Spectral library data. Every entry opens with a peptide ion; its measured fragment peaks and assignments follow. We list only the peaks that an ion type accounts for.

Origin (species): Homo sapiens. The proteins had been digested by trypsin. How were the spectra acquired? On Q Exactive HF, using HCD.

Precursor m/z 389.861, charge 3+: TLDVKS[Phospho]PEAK
129.103(367) <y1-H2O>
130.087(62) <y1-NH3>
147.113(88) <y1>
187.108(274) <DV-CO internal>
187.145(1000) <a2>
200.140(27) <y2-H2O>
201.124(24) <y2-NH3>
215.103(39) <DV internal>
215.139(99) <b2>
218.150(234) <y2>
228.171(41) <VK internal>
229.119(40) <LD internal>
257.138(21) <y5-H3PO4++>
298.140(26) <PEA internal>
321.185(42) <y6-H3PO4++>
329.182(19) <y3-H2O>
330.166(42) <b3>
361.660(21) <y6-NH3++>
370.174(108) <y6++>
370.719(75) <y7-H3PO4++>
419.708(135) <y7++>
428.233(113) <y8-H3PO4++>
444.246(195) <y4>
477.222(143) <y8++>
484.775(45) <y9-H3PO4++>
510.197(20) <DVKS[Phospho] internal>
513.268(145) <y5-H3PO4>
533.764(39) <y9++>
611.245(50) <y5>
641.363(156) <y6-H3PO4>
739.340(75) <y6>
Estimated confidence: 99%